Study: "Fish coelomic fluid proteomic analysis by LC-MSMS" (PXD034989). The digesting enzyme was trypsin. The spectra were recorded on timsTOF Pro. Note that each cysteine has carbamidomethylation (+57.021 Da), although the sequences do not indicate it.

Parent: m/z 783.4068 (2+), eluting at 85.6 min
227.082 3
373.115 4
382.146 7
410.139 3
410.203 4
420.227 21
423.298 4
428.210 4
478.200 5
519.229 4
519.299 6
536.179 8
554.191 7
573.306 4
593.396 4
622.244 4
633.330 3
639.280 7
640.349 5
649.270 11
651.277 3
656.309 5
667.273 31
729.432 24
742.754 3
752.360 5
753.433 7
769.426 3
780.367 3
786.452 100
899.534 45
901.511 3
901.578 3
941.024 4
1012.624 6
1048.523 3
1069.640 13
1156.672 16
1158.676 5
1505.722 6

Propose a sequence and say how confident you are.
#1 DMYSGLIGPLVICK [near certain, 99%]

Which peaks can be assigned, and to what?
y(3) +ICK = 420.23; y(4) +V = 519.30; y(6) +PL = 729.43; y(7) +G = 786.45; y(8) +I = 899.53; y(9) +L = 1012.62; y(10) +G = 1069.64; y(11) +S = 1156.67; b(3) +DMY = 410.14; b(5) +SG = 554.19; b(6) +L = 667.27; b(7) +I = 780.37; y(7)-NH3 = 769.43; b(5)-H2O = 536.18; b(6)-H2O = 649.27; a(3) = 382.15; a(6) = 639.28; a(7) = 752.36; internal-PLVI = 423.30

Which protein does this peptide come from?
ferroxidase (cp, A0A6P6J1W4, Carassius auratus), residues 901 to 914; the same sequence is also encoded elsewhere (other genes: 21).

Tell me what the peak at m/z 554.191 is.
The peak at m/z 554.191 is b(5): the first 5 residues (DMYSG), charge 1+.